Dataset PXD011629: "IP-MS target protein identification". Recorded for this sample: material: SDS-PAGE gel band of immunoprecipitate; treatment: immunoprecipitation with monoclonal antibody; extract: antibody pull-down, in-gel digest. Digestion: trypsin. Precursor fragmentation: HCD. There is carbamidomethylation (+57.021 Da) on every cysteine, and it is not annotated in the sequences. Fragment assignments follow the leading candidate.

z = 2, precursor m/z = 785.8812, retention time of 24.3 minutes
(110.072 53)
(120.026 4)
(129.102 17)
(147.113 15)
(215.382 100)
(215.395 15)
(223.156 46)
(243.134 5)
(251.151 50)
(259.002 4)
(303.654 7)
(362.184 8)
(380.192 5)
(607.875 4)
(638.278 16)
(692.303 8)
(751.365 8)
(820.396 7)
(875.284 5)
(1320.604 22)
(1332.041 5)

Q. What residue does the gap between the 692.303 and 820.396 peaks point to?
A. Observed difference: 128.093. Matching residue: lysine (K). Residue mass: 128.095.

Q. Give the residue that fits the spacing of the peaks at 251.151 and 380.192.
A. That is a gap of 129.041, so it matches glutamate (E) (residue mass 129.043).

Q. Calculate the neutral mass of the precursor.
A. Mass (neutral) 1569.748 Da, computed as (m/z − 1.00728) × 2.

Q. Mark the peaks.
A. 147.113 is y1 +K, 692.303 is y5, 820.396 is y6 +K, 1320.604 is y10, 251.151 is b2 +HL, 380.192 is b3 +E, 638.278 is b5 +EE, 751.365 is b6 +L, 129.102 is y1-H2O, 362.184 is b3-H2O, 223.156 is a2, 243.134 is LE internal, 110.072 is H immonium

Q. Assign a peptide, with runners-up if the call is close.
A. HLEEELKCQEQK, 99%

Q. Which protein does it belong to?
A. High affinity immunoglobulin gamma Fc receptor I (FCGR1A, P12314, Homo sapiens), residues 346 to 357; the same sequence is also encoded elsewhere (other genes: 1).